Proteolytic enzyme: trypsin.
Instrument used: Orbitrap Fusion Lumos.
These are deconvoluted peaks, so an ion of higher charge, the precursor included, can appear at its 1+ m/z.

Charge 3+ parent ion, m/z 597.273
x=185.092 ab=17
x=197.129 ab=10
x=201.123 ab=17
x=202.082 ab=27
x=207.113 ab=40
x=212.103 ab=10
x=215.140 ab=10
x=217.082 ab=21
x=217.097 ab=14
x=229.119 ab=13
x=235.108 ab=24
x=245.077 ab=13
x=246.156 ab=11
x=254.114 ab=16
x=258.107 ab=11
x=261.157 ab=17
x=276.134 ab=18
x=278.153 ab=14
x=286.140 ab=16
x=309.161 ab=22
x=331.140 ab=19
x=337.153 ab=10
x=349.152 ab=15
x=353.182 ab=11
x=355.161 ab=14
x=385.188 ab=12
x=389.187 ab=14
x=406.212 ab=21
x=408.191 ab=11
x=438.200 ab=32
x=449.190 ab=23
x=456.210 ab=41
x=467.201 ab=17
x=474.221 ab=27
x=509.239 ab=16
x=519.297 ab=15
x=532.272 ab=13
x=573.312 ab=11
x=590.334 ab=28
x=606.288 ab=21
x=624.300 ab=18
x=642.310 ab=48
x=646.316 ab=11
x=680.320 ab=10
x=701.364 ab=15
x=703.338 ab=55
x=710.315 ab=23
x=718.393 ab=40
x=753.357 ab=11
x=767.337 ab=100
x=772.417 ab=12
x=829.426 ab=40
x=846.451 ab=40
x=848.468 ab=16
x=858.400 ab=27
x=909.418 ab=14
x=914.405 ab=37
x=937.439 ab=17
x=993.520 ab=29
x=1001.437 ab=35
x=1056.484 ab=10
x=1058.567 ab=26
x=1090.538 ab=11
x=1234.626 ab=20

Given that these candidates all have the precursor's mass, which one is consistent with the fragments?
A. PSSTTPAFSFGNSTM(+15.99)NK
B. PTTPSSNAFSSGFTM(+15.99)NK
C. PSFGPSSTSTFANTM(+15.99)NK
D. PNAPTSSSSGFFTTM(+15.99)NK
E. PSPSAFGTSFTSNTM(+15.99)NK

A, sequence PSSTTPAFSFGNSTM(+15.99)NK. A count of matched b and y ions gives 10 for A, 3 for B, 5 for C, 4 for D and 5 for E.

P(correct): 0.99
Labelled peaks:
mz,ion
185.092,b2
254.114,b3-H2O
261.157,y2
355.161,b4-H2O
408.191,y3
449.190,y8-NH3++
456.210,b5-H2O
474.221,b5
509.239,y4
532.272,y5-CH4SO
624.300,b7-H2O
642.310,b7
646.316,y6-CH4SO
703.338,y7-CH4SO
710.315,y6
767.337,y7
858.400,b9-H2O
914.405,y8
937.439,y9-CH4SO
1001.437,y9